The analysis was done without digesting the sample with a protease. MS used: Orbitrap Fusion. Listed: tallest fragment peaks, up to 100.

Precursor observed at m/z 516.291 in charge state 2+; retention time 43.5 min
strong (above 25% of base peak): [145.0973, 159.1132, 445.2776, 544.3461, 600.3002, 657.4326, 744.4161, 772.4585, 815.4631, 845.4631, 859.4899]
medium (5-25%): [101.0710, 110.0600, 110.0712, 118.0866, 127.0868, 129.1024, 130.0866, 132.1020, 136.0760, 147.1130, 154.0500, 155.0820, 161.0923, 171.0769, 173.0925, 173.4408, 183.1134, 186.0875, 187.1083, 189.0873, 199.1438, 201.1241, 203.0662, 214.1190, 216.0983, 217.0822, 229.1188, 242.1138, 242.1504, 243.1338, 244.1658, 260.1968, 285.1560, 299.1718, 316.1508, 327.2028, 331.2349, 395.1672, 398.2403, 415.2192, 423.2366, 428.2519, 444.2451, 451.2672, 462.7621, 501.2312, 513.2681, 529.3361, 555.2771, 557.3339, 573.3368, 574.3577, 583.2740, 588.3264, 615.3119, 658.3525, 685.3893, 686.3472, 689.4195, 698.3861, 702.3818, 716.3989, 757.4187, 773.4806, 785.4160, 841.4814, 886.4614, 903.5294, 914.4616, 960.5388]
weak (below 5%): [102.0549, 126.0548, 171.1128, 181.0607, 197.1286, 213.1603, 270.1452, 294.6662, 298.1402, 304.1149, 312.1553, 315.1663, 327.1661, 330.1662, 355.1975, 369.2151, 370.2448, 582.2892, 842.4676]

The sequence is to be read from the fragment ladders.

The precursor appears at m/z 516.291 with charge 2+; its neutral mass is 1030.567 Da.

y ladder, read from the C-terminal end, beginning with water plus a proton (19.018):
y1 147.1130: +128.0952 = K
y2 260.1968: +113.0838 = L/I
y3 331.2349: +71.0381 = A
y4 445.2776: +114.0427 = N
y5 544.3461: +99.0685 = V
y6 657.4326: +113.0865 = L/I
y7 772.4585: +115.0259 = D
y8 859.4899: +87.0314 = S
y9 960.5388: +101.0489 = T
From the last y ion to the whole peptide (MH+): 71.04 = A

This spectrum was matched to ATSDLVNAIK, which has a computed mass of 1030.566 Da. These steps cannot tell L from I.

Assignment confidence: 0.99
Peak identities: 147.1130: y1, 260.1968: y2, 331.2349: y3, 445.2776: y4, 544.3461: y5, 657.4326: y6, 772.4585: y7, 859.4899: y8, 960.5388: y9, 173.0925: b2, 129.1024: y1-H2O, 130.0866: y1-NH3, 428.2519: y4-NH3, 841.4814: y8-H2O, 842.4676: y8-NH3, 155.0820: b2-H2O, 242.1138: b3-H2O, 145.0973: a2, 285.1560: int. VNA, 298.1402: int. SDL-H2O, 299.1718: int. NAI, 304.1149: int. TSD, 316.1508: int. SDL, 327.2028: int. LVN, 398.2403: int. LVNA, 415.2192: int. SDLV